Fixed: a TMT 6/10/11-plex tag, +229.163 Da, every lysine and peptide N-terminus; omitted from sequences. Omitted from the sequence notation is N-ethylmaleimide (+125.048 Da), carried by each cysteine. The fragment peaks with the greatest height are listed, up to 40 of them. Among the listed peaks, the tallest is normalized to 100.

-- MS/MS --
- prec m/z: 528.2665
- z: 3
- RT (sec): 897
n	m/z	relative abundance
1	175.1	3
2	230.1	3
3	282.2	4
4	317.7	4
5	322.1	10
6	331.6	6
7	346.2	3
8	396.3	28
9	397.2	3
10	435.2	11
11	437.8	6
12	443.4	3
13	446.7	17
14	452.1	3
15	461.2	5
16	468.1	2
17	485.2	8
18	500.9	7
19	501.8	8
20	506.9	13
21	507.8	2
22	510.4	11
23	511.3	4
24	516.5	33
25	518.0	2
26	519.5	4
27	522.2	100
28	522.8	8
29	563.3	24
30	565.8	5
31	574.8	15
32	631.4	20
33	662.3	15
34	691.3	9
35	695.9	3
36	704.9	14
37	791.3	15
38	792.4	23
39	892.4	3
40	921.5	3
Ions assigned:
ion	m/z
y1	175.1
y2	322.1
y3	435.2
y4	563.3
y5	691.3
y5^2	346.2
y6	792.4
y7	921.5
y7^2	461.2
b4	662.3
b5	791.3
b5^2	396.3
b6	892.4
b6^2	446.7
b8^2	574.8
b9^2	631.4
b10^2	704.9
b6-18^2	437.8
b8-18^2	565.8
b10-18^2	695.9
y8^2 or b7^2	510.4
precursor-18^3	522.2
Assignment: ADM[Oxidation]VETQQLM[Oxidation]R
Confidence: high
PTMs: oxidation on M3 and oxidation on M10; Monoisotopic mass: 1581.7694 Da; Precursor mass error: +5.2 ppm; Share of listed intensity explained: 75%; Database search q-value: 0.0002; Protein match: EH domain-containing protein 2 (Ehd2, Q8BH64); Position in protein: 221-231; Taxon: Mus musculus; Observed mass: 1581.778 Da

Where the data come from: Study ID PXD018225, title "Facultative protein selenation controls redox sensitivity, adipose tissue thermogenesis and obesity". Sample organism: Mus musculus. The digest was prepared with trypsin. For these measurements the instrument was LTQ Orbitrap Velos and fragmentation was done by CID. Fragment m/z values are accurate only to about 0.5.